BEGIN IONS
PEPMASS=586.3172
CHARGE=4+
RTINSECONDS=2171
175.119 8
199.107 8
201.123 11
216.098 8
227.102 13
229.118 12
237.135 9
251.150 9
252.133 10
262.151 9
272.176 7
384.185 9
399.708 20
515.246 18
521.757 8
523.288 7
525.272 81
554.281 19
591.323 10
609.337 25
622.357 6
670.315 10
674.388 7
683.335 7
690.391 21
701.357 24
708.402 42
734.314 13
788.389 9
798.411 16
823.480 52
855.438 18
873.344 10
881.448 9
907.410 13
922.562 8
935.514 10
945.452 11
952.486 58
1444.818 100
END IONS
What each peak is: 201.123 [a2], 216.098 [ASG internal], 229.118 [b2], 384.185 [PASQ internal], 515.246 [b6], 523.288 [PPSLQ internal], 622.357 [y6-NH3], 674.388 [y13^2], 683.335 [b8], 823.480 [y8], 1444.818 [y14]
Candidate: VEASGAPASQPPSLQVPSLHGGKK 90%
Modifications: none; Intensity explained: 32%; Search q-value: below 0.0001; Organism: Sordaria macrospora
Apparently also in the isolation window: LHTSVAVPPGPPVGGESR (3+, m/z 586.32): 175.119 [y1], 251.150 [b2], 262.151 [y2], 609.337 [b6], 701.357 [y7], 708.402 [b7], 798.411 [y8], 952.486 [y10]

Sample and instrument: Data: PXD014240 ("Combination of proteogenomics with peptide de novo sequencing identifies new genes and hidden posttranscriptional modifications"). Source species: Sordaria macrospora. Cleaved with trypsin.